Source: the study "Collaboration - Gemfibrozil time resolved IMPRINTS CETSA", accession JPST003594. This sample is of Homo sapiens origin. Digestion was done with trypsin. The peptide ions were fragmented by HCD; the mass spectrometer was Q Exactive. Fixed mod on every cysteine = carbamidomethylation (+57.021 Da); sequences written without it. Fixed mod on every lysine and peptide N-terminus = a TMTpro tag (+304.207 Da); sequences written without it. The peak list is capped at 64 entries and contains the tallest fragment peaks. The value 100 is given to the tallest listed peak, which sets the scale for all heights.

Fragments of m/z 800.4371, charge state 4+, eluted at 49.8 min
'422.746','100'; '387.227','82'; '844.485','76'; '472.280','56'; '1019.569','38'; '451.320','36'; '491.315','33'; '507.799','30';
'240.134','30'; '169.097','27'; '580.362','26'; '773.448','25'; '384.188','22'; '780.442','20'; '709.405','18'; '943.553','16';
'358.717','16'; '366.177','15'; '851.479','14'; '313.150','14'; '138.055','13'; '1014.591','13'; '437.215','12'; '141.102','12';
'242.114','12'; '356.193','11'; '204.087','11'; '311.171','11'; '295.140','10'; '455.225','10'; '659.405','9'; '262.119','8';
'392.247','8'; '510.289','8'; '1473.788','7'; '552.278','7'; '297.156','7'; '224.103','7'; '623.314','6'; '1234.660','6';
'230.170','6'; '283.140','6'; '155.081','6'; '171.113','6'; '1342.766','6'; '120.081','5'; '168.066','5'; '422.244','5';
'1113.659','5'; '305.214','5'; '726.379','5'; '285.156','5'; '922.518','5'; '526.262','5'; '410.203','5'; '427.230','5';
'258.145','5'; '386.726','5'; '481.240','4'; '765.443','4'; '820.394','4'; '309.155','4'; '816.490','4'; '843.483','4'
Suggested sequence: SVPAGGAVAVSAAPGSAAPAAGSAPAAAEEK [confident]
Mods: only the fixed ones
Molecular formula: C126[13C]14H230N34[15N]4O46
Precursor mass error: +0.5 ppm
Backbone bonds with an ion: 18 of 30
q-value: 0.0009
Protein match: Large ribosomal subunit protein P2 (RPLP2, P05387)
Residues: 64-94
Neutral mass: 3197.719 Da
Cleavage: one end was not made by the enzyme
Explained peaks: 844.485 is b7, 1019.569 is y7, 451.320 is y1, 491.315 is b2, 240.134 is AAP internal, 580.362 is y2, 773.448 is b6, 384.188 is PGSAA internal, 780.442 is y4, 709.405 is y3, 943.553 is b8, 851.479 is y5, 313.150 is APGS internal, 1014.591 is b9, 242.114 is PGS internal, 311.171 is AAPA internal, 455.225 is PAAGSA internal, 659.405 is b4, 392.247 is b1, 510.289 is y7++, 1473.788 is y13, 297.156 is AAPG internal, 224.103 is PGS-H2O internal, 1234.660 is y10, 283.140 is PAGG internal, 1342.766 is b13, 1113.659 is b10, 305.214 is intact tag, 285.156 is GGAV internal, 922.518 is y6, 258.145 is AVS internal, 481.240 is PGSAAP internal, 816.490 is a7